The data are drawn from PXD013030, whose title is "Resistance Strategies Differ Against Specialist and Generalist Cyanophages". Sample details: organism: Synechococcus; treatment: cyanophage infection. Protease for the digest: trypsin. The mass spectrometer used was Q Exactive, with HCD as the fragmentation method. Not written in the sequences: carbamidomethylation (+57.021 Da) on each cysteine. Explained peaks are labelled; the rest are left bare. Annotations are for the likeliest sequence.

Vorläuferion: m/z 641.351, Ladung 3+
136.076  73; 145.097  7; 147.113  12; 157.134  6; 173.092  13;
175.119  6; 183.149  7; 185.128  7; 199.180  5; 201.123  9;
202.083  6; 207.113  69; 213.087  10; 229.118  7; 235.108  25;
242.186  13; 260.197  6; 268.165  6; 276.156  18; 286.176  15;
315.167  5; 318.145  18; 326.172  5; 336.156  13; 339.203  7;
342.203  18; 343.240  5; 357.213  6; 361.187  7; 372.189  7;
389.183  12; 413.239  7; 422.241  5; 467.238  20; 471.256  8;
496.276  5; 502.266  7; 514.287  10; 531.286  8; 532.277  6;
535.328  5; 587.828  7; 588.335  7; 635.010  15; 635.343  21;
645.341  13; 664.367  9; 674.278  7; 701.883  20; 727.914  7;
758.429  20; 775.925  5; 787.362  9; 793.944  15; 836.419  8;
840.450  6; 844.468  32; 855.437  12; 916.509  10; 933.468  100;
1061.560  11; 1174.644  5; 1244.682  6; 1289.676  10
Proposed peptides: unknown